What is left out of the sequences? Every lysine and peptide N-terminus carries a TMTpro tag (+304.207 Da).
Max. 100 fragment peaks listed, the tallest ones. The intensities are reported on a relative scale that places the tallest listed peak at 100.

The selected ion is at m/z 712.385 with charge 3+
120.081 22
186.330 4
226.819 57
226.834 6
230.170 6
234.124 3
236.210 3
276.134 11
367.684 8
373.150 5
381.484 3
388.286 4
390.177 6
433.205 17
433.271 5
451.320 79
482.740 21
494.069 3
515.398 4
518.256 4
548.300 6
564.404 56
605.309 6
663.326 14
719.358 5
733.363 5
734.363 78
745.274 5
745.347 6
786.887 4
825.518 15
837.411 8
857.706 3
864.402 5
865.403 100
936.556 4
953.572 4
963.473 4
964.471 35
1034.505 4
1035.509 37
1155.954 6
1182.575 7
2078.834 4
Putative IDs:
#1 QDDAMVAFQNFIK [99%]
Share of listed intensity explained: 70%; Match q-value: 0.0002
Peaks accounted for: F immonium (120.081); int. FQ (276.134); int. FQN (390.177); b(1) (433.271); y(1) (451.320); b(2) (548.300); y(2) (564.404); b(3) (663.326); b(4) (734.363); y(4) (825.518); a(5) (837.411); b(5) (865.403); y(5) (953.572); b(6) (964.471); b(7) (1035.509); b(8) (1182.575)

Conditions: Peptides were generated by digestion with trypsin. Acquisition instrument: Orbitrap Fusion Lumos.